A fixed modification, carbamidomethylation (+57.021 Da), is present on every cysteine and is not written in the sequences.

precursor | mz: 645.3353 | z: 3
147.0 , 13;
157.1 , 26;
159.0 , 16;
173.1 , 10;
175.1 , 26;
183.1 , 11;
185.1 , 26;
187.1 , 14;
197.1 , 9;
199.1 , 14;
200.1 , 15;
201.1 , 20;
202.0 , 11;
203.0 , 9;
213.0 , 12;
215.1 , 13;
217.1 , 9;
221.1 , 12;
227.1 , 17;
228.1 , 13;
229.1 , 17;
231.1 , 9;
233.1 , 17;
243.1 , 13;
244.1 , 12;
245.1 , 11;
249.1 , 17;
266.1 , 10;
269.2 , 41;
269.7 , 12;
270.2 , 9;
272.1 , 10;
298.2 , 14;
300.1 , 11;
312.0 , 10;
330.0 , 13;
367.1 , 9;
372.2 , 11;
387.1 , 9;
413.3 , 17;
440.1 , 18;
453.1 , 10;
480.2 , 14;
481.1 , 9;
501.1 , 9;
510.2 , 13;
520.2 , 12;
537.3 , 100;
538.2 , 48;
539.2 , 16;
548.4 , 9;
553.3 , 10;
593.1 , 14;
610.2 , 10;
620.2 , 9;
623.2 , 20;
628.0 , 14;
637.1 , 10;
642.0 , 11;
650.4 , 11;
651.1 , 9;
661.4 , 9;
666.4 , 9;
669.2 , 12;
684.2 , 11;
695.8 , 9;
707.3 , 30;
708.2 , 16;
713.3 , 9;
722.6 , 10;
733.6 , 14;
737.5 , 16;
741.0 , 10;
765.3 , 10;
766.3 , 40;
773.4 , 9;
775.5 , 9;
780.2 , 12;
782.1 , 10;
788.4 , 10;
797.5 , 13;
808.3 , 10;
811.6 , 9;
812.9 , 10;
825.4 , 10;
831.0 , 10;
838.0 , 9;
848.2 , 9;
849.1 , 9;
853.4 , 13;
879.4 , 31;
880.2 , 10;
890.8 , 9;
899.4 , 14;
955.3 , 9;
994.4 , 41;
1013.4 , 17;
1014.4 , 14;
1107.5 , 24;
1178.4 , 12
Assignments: no assignments
Top hit: no peptide assigned

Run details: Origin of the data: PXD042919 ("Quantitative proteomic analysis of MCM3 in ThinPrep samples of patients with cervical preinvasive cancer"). Sample: Homo sapiens. Sample details: material: cervical cytology cells (ThinPrep liquid-based sample); method: Orbitrap Fusion Lumos, DDA. Enzymatic digestion was performed using trypsin. The fragment scans are low resolution (about ±0.5 m/z).